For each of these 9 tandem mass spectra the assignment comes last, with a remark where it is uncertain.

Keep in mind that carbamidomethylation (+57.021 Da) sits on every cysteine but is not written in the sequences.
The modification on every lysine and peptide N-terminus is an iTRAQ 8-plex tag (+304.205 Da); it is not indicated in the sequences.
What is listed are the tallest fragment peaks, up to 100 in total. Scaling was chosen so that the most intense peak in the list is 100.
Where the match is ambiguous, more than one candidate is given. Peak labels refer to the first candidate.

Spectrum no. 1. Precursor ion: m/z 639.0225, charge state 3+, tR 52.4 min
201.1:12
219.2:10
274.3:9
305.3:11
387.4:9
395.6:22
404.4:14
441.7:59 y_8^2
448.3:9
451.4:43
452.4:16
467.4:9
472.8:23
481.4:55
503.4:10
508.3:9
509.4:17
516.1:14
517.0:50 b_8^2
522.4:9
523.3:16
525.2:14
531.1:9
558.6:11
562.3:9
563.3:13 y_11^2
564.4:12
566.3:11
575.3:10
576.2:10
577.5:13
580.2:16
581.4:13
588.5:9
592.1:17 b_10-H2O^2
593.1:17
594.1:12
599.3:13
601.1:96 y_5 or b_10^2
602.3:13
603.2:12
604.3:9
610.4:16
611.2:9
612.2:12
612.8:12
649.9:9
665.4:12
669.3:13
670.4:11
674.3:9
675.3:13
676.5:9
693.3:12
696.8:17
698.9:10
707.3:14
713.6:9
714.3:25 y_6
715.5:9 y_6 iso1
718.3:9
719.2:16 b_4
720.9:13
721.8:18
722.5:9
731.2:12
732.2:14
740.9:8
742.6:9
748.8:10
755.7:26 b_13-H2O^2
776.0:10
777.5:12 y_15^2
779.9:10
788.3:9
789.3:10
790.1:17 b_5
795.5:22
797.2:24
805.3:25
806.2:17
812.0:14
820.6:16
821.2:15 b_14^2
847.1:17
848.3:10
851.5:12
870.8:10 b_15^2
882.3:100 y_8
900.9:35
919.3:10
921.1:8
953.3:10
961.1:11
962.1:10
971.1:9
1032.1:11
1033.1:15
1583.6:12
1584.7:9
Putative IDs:
1) GNENAN[Deamidated]GAPAITLLVR [90%]
Modifications: deamidation on N6; Chemical formula: C75[13C]7H139N24[15N]O27; Intensity explained: 29%; Stretches of unproven order: N2-N4, N6-A8, P9-A10, I11-L14

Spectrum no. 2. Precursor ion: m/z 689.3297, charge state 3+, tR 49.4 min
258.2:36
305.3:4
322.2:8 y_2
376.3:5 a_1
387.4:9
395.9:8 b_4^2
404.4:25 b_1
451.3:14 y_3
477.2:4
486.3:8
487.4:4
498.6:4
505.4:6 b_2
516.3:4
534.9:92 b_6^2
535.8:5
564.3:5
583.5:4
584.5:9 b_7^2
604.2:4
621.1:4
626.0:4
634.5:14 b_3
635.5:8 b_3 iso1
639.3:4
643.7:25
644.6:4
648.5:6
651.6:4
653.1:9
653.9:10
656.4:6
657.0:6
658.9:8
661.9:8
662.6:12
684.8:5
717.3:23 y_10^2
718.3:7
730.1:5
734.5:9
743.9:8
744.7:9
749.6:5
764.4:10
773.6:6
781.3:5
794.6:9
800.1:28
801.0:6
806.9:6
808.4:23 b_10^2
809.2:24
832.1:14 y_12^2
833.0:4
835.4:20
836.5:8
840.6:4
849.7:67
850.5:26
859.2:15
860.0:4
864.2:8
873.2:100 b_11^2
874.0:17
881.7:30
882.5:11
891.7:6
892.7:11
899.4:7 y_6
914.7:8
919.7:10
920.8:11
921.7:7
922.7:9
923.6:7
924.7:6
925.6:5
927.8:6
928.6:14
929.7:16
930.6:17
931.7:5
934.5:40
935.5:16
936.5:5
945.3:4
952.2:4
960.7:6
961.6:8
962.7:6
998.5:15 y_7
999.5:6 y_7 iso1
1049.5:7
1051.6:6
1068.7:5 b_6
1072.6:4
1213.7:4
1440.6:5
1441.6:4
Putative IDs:
1) VTERYDVTW[Dioxidation]EEM[Oxidation]R [85%]
Modifications: dioxidation on W9 and oxidation on M12; Chemical formula: C81[13C]7H136N23[15N]O31S; Intensity explained: 32%; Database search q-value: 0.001; Stretches of unproven order: Y5-D6, T8-E10, M12-R13

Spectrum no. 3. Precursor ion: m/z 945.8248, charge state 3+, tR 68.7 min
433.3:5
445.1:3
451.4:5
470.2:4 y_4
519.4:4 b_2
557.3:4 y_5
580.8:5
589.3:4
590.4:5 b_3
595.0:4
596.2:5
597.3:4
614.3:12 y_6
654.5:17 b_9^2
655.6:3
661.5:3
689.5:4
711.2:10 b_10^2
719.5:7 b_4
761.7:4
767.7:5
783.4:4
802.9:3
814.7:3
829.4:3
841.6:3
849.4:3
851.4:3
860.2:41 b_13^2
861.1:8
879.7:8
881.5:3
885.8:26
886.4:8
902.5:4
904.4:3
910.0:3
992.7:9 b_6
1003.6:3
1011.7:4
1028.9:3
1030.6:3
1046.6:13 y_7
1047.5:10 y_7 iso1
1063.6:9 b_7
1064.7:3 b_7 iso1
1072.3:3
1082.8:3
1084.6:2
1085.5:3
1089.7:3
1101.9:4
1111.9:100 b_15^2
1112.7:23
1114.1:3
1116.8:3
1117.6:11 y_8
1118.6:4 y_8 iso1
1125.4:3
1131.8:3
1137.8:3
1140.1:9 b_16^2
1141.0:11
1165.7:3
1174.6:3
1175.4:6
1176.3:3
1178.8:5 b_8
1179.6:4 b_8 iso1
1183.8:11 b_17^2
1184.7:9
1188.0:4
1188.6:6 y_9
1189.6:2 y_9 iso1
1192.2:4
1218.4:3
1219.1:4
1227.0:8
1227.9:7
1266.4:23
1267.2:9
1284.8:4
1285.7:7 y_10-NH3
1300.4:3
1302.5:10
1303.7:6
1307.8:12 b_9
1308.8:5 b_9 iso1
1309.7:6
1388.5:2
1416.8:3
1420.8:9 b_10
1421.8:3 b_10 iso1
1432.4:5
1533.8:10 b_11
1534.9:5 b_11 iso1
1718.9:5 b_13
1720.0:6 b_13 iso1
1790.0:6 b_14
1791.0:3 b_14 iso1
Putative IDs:
1) TIAECLADELINAAKGSSNSY [99%]
Modifications: only the fixed ones; Chemical formula: C107[13C]14H199N31[15N]2O42S; Intensity explained: 52%; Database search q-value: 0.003; Stretches of unproven order: T1-I2, C5-L6, S18-Y21

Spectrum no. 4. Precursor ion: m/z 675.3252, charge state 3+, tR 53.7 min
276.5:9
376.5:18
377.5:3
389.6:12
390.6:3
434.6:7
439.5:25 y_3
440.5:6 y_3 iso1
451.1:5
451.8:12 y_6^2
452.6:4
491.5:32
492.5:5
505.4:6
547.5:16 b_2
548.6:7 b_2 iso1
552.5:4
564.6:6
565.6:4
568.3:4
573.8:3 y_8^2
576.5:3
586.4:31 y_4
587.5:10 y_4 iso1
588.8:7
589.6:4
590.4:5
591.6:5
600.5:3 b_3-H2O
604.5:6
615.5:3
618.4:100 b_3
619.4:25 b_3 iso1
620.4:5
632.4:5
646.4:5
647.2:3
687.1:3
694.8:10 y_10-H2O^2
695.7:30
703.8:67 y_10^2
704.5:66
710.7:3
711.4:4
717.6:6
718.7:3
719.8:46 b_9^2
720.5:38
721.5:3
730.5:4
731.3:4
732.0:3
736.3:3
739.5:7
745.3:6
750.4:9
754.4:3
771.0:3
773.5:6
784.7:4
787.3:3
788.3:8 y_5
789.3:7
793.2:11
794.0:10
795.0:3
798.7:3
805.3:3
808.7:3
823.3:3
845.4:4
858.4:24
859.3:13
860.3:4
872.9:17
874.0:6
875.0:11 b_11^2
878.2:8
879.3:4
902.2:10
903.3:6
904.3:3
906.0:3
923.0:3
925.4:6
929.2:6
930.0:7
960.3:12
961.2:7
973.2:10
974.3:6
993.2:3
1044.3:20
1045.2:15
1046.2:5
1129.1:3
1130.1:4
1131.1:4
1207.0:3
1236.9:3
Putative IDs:
1) ELAPYDENW[Oxidation]FYTR [90%]
Modifications: oxidation on W9; Chemical formula: C87[13C]7H130N21[15N]O28; Intensity explained: 37%; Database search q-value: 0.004; Stretches of unproven order: E1-L2, P4-Y5, D6-E7, T12-R13

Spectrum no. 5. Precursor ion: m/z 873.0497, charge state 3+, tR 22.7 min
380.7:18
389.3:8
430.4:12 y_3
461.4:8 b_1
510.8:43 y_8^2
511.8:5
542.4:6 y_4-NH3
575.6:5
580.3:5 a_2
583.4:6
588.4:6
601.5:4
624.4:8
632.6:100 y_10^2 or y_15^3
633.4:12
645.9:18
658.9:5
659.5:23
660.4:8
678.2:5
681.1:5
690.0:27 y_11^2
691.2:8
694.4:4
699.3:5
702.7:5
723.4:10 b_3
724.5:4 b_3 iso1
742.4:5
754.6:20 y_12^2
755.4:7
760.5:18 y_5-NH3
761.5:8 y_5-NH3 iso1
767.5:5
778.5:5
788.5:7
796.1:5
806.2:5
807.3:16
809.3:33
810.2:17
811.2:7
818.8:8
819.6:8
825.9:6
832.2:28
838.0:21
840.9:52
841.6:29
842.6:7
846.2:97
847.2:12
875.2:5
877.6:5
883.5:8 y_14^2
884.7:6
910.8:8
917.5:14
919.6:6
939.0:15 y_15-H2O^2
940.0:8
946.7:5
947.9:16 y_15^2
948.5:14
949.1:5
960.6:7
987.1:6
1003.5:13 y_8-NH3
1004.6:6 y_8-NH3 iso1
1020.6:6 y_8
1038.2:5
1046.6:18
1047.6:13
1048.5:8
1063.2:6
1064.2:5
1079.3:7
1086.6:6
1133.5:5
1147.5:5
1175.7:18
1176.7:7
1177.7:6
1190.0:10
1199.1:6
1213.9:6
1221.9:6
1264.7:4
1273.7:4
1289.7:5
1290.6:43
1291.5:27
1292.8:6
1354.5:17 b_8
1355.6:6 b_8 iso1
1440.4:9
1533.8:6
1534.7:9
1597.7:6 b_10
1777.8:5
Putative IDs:
1) RM[Oxidation]DEEEEDNEGGEW[Dioxidation]ERVR [85%]
Modifications: oxidation on M2 and dioxidation on W14; Chemical formula: C97[13C]7H161N32[15N]O44S; Intensity explained: 29%; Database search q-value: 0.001; Stretches of unproven order: M2-D3, N9-E10, G11-E15, R16-R18

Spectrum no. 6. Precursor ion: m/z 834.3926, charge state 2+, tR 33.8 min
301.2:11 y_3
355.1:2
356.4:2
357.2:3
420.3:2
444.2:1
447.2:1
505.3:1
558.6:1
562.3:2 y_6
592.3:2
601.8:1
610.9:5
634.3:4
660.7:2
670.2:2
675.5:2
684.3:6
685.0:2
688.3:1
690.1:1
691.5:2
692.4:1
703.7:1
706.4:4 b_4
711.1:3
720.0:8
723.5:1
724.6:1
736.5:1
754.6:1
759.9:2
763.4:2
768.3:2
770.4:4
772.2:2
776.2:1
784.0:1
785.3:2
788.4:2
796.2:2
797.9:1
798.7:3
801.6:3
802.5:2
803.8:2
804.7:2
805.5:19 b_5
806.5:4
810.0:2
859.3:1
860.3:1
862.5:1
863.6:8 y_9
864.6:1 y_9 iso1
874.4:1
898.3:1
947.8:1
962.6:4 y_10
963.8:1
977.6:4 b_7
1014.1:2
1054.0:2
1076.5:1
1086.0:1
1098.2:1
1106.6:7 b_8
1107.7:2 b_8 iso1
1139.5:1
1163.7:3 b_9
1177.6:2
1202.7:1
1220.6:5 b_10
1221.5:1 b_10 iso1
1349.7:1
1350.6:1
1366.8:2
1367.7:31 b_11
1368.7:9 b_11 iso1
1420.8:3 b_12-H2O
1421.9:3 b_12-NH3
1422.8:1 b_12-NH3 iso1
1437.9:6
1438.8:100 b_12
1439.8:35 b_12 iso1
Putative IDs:
1) DATNVGDEGGFAPN [99%]
Modifications: only the fixed ones; Chemical formula: C63[13C]7H106N19[15N]O27; Intensity explained: 66%; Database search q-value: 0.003; Stretches of unproven order: D1-N4, G6-D7, P13-N14

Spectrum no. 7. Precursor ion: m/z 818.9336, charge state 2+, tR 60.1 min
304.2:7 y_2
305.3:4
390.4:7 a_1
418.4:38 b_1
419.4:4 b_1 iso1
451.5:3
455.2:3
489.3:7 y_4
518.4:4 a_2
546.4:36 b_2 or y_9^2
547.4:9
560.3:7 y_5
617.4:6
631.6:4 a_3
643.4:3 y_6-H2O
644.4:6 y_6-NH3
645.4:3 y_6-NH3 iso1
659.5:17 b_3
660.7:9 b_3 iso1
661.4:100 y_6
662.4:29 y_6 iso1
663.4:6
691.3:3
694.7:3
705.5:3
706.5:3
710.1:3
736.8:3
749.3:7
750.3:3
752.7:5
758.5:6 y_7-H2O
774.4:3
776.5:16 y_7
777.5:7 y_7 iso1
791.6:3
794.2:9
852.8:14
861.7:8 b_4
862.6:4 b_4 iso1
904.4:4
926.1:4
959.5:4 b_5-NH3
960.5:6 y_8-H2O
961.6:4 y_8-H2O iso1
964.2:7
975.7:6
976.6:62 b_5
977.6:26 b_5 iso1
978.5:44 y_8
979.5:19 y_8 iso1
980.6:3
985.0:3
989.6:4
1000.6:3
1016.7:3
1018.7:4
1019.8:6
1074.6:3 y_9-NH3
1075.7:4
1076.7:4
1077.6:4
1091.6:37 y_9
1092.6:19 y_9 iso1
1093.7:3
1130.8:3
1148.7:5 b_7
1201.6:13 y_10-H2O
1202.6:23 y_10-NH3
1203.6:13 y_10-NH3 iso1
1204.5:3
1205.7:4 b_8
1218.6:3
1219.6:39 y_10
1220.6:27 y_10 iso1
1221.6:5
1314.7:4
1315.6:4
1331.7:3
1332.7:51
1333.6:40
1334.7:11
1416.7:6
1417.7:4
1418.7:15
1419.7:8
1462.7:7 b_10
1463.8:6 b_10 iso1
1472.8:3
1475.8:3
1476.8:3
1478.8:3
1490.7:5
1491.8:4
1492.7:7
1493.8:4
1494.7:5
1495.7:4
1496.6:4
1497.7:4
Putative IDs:
1) LQIW[Oxidation]DTAGQER [80%]

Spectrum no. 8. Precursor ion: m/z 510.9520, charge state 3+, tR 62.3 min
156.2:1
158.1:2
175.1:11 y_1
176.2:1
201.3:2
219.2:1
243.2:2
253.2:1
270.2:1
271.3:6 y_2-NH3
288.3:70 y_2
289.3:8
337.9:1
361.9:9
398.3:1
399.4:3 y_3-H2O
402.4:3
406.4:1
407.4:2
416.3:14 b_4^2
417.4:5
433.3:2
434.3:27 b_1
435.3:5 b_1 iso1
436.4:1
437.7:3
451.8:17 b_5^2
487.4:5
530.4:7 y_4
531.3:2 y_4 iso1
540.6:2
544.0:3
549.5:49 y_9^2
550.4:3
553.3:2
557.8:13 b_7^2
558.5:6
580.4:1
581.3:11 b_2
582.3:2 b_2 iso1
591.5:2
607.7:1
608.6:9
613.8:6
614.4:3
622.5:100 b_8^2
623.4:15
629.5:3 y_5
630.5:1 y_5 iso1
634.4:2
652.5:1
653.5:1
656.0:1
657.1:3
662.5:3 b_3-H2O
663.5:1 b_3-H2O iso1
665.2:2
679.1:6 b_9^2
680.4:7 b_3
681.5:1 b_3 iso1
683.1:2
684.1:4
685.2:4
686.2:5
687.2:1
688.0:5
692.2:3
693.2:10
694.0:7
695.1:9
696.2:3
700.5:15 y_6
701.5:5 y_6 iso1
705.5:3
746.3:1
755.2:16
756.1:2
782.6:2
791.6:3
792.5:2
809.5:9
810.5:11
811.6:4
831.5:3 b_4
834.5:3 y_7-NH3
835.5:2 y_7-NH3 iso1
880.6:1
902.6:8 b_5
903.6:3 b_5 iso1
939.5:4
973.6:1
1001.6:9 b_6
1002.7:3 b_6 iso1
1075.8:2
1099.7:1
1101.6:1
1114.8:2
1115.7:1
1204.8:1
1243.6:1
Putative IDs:
1) EFVEAVLELR with a sodium ion in place of a proton (+21.982 Da) (unlocalised) [90%]

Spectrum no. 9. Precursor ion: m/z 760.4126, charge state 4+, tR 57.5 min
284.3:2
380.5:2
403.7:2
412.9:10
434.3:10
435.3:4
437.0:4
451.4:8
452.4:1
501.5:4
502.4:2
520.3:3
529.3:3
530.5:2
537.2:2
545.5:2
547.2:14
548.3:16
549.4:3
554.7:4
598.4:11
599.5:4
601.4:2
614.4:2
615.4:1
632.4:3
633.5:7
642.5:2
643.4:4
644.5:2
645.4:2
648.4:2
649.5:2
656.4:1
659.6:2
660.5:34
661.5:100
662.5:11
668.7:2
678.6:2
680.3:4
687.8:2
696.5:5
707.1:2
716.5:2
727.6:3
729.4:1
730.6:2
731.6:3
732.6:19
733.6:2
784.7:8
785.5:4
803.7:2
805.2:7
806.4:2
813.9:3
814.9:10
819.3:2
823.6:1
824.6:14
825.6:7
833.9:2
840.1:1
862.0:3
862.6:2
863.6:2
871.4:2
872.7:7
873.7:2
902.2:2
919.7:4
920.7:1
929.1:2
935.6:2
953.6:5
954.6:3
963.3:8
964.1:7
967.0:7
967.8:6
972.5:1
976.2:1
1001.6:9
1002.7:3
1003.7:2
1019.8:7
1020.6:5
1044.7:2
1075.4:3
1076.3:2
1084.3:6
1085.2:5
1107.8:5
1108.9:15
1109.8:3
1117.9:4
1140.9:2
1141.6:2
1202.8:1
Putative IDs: unassigned

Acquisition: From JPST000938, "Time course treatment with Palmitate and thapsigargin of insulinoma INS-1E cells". Sample source (organism): Rattus rattus. Enzymatic digestion was performed using trypsin. MS2 spectra: CID, acquired on LTQ Orbitrap Velos. The fragment scans are low resolution (about ±0.5 m/z).